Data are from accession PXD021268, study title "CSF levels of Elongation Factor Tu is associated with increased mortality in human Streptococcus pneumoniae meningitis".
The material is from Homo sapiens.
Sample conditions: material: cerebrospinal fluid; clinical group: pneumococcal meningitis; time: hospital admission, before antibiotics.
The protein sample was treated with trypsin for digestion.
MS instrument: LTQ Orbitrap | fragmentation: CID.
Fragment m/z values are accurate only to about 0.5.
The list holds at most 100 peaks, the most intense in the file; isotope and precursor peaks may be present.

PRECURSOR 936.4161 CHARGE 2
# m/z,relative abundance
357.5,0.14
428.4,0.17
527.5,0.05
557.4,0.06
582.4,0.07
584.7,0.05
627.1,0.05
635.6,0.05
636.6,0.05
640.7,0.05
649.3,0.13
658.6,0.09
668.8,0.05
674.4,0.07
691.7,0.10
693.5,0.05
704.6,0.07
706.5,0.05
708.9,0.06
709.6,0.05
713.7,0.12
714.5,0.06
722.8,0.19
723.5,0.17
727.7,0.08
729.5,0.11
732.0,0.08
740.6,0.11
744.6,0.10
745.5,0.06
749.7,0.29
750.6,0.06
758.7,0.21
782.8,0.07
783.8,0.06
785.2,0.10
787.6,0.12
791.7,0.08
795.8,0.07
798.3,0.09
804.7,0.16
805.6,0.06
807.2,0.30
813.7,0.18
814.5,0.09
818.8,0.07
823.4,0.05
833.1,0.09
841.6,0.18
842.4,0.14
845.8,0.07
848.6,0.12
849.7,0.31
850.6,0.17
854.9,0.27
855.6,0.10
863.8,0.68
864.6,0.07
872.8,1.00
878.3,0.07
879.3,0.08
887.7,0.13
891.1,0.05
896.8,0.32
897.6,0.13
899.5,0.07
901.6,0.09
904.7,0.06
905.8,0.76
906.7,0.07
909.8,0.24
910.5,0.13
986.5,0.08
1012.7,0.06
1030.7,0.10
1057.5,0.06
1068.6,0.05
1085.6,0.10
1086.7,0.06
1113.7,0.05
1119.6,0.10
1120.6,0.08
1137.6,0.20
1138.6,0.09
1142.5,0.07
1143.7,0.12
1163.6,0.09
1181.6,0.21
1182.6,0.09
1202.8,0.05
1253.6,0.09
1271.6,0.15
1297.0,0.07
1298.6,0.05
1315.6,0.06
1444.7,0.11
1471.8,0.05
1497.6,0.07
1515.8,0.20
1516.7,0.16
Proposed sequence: VFSNGADLSGVTEEAPLK and a calcium ion in place of two protons (+37.947 Da), position not fixed by the fragments, probability 40% / anything else, probability 60%
Neutral mass: 1870.818 Da
Ions assigned: b15+ 1515.8 | y16++ 813.7 | y4+ 428.4 | b15+ iso1 1516.7 | y3+ 357.5 | y7+ 787.6 | y11+ 1143.7 | b14+ 1444.7 | b7+ 729.5 | b11+ 1085.6 | y10+ 1030.7 | a8+ 814.5 | b10+ 986.5 | b15-H2O+ 1497.6 | y10-H2O+ 1012.7 | b11+ iso1 1086.7 | b13+ 1315.6 | y5+ 557.4 | b11-NH3+ 1068.6 | b13-NH3+ 1298.6